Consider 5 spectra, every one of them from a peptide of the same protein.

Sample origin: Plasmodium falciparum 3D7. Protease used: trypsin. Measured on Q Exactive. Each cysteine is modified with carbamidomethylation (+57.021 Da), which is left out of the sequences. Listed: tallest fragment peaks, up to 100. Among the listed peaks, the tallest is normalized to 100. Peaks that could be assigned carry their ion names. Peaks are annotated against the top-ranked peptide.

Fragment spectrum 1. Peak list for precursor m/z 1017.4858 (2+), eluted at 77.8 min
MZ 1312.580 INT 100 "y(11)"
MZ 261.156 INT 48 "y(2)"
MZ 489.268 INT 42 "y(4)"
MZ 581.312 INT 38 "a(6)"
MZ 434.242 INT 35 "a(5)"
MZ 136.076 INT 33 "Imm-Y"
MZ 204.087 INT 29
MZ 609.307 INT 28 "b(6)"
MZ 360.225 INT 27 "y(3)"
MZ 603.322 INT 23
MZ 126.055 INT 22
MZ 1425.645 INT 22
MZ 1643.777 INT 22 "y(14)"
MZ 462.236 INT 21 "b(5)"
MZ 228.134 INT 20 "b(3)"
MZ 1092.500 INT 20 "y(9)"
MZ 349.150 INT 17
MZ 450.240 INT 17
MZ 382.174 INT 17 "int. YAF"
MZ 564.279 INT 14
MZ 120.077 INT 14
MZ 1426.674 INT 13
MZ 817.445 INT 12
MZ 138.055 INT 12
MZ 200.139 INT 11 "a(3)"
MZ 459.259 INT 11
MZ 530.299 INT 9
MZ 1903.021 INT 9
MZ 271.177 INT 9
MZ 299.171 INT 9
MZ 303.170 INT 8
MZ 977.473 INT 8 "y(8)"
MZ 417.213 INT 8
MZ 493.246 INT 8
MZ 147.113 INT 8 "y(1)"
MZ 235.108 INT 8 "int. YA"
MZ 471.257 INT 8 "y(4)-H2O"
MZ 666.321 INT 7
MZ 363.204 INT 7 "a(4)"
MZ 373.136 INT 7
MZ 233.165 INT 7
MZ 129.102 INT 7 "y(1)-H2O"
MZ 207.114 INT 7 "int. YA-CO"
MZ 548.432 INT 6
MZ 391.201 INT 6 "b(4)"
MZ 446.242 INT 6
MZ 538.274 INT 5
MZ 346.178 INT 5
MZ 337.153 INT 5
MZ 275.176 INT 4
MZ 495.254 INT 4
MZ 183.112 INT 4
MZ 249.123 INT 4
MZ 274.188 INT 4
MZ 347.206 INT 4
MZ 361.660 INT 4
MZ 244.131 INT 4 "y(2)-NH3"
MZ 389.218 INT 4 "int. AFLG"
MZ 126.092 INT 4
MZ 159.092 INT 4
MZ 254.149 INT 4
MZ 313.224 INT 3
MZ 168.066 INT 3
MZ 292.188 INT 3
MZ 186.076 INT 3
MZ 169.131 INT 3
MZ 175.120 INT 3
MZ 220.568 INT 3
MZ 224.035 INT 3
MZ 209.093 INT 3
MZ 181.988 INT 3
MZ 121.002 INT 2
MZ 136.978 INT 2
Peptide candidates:
#1 GGIYAFLGYDNCTIEVNK	98%

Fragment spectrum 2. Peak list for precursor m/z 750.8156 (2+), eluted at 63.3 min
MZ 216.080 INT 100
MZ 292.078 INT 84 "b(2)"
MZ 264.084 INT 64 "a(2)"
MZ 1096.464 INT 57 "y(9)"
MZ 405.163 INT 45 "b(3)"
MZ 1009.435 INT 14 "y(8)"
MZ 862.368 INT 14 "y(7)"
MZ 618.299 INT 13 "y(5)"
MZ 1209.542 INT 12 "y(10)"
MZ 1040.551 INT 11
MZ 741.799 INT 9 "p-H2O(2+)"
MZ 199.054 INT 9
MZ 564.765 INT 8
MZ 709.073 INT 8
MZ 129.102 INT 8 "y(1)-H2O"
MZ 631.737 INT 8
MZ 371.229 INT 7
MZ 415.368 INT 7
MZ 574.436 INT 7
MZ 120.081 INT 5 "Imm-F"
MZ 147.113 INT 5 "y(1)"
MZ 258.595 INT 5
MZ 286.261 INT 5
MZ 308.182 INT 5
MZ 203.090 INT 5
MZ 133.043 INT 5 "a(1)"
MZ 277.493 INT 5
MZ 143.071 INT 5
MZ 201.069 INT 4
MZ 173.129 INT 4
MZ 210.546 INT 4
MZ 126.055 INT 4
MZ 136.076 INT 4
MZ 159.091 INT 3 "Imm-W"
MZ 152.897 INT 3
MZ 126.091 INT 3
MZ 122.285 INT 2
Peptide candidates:
#1 CMLSFDEGNNWK	99%

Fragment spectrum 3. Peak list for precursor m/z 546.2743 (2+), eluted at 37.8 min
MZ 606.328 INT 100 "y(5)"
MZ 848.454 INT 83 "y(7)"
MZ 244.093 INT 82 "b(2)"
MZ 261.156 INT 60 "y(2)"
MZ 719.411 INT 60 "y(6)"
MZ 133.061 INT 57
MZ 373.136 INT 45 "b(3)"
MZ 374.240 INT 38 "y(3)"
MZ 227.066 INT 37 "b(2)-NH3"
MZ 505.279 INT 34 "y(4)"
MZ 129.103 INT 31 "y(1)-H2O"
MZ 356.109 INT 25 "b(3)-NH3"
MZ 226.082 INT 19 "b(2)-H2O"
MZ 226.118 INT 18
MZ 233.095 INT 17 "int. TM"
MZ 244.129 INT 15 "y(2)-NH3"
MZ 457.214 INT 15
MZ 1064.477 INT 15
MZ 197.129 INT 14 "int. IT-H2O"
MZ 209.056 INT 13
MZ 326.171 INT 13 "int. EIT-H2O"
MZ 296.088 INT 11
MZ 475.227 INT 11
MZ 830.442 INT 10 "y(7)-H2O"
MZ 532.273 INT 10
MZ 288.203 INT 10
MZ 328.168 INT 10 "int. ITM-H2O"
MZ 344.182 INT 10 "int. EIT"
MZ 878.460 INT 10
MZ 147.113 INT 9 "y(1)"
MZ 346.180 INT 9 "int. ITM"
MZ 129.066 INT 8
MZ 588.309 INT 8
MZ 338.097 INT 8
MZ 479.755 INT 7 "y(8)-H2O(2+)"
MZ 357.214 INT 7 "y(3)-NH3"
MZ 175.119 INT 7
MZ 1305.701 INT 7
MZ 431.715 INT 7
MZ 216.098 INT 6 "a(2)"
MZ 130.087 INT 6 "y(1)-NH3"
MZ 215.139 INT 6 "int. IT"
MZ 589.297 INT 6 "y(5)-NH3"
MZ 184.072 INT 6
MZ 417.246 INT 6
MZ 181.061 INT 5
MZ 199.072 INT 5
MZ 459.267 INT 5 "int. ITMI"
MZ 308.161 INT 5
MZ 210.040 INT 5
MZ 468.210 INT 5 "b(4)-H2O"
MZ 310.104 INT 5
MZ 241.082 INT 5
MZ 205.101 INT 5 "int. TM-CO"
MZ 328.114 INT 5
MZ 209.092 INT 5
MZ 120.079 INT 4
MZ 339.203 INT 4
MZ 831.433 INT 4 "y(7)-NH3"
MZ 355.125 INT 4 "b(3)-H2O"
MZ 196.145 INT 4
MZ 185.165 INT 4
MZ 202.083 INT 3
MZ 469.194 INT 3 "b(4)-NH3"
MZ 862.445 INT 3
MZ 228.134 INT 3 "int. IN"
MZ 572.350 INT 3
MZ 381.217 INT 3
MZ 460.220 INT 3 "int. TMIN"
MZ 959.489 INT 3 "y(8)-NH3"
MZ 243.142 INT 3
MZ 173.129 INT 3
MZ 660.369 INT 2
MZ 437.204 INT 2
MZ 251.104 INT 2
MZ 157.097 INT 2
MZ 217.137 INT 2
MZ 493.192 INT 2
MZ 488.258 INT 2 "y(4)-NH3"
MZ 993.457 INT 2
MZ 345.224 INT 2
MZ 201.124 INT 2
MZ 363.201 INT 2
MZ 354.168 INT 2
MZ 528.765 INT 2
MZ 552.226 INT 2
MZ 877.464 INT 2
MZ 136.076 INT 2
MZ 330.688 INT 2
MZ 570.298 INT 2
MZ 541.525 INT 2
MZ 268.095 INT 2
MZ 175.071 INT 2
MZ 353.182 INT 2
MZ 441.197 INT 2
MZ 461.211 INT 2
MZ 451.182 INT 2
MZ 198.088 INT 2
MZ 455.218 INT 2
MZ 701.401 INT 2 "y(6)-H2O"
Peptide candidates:
#1 DQEITMINK	99%

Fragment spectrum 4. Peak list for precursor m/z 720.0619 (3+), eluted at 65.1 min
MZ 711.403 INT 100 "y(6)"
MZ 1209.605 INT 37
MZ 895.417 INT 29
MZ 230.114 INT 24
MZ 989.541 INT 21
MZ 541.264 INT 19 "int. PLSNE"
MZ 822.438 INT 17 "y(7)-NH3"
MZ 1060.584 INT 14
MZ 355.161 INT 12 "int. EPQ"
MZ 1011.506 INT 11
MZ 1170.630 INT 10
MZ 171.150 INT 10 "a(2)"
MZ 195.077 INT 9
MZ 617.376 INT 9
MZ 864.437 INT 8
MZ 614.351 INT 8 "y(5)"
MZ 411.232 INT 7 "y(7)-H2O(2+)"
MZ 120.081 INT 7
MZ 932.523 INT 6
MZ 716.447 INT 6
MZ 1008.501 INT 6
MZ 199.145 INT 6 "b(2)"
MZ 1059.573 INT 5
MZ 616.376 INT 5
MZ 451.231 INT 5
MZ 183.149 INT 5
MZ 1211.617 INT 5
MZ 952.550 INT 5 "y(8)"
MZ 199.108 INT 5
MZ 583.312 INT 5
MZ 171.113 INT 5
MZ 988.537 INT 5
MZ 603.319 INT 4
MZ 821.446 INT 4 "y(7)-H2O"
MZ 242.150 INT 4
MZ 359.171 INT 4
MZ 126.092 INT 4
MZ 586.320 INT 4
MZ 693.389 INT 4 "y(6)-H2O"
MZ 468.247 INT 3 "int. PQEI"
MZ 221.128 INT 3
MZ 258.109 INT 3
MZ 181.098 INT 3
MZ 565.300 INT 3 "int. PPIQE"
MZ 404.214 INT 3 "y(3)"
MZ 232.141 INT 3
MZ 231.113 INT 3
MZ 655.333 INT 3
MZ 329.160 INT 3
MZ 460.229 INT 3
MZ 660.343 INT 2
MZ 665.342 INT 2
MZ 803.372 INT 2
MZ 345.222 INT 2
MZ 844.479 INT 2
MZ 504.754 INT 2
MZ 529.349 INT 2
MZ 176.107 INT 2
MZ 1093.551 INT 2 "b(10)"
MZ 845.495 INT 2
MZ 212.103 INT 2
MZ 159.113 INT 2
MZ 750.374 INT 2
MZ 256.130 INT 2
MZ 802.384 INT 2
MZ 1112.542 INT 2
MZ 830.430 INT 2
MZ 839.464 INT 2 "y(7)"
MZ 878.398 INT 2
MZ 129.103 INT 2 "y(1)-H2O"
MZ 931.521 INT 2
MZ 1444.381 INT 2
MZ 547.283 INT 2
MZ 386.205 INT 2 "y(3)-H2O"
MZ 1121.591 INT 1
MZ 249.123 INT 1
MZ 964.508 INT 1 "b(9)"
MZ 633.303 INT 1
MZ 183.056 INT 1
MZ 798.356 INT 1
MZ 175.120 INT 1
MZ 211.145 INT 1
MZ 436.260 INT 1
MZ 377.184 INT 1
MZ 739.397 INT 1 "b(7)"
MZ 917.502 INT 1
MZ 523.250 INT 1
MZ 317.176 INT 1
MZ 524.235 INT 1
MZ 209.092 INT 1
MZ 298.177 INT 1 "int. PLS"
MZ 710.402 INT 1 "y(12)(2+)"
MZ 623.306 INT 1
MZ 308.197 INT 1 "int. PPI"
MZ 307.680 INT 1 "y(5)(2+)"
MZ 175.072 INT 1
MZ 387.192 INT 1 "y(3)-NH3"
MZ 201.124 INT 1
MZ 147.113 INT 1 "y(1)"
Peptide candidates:
#1 VVPLSNEPQEIIQPPIQEK	99%

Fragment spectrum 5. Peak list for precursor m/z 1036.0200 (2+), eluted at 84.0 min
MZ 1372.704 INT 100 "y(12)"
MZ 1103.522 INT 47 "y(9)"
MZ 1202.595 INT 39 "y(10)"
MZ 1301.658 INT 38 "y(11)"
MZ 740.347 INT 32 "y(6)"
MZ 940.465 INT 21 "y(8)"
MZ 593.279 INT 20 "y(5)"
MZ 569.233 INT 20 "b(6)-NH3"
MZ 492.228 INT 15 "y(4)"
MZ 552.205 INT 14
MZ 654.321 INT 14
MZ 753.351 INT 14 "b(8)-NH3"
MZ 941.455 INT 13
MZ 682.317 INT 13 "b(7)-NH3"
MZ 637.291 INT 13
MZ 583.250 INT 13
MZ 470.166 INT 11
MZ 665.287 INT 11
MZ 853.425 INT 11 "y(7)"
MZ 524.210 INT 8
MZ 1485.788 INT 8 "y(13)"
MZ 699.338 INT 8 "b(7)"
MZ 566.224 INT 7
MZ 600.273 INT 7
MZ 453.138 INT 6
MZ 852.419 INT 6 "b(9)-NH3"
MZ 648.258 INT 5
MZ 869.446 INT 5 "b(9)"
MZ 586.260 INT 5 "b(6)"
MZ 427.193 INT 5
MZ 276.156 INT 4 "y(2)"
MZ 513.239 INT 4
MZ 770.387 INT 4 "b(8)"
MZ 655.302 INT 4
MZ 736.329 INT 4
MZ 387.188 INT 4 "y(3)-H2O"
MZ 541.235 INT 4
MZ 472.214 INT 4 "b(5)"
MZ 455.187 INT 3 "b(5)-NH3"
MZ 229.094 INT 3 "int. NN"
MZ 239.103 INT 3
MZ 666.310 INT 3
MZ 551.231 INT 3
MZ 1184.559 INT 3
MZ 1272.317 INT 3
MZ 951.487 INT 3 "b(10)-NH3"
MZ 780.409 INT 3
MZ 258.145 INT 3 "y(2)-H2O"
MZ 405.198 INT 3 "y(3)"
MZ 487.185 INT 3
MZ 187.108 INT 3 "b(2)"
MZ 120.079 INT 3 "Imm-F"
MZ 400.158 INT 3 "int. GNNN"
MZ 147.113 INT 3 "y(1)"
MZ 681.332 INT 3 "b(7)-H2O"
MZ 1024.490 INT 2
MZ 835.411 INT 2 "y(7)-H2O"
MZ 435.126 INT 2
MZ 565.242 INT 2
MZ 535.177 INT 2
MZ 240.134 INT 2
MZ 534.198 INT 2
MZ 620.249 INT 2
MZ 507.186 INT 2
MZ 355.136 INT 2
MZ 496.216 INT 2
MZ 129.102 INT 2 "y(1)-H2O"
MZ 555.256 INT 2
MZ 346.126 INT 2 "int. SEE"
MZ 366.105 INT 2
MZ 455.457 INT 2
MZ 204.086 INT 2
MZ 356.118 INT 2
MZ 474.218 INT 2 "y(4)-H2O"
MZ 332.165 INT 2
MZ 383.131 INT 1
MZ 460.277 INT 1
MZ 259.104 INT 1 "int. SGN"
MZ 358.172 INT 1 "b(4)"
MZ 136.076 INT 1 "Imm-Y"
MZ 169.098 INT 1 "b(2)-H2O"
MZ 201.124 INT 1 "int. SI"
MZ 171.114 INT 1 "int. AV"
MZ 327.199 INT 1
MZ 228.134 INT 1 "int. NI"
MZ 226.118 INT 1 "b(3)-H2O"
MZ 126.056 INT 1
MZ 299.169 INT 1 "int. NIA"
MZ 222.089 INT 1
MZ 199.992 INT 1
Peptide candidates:
#1 VSGNNNIAVVYSIFTSEEK	99%

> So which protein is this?
Merozoite surface protein P92 (PF92, Q8ID66).

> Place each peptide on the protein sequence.
GGIYAFLGYDNCTIEVNK (55-72), VSGNNNIAVVYSIFTSEEK (87-105), CMLSFDEGNNWK (191-202), DQEITMINK (721-729), VVPLSNEPQEIIQPPIQEK (745-763).

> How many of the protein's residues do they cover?
Of the 796 residues in the protein, the peptides cover 77, or 10%.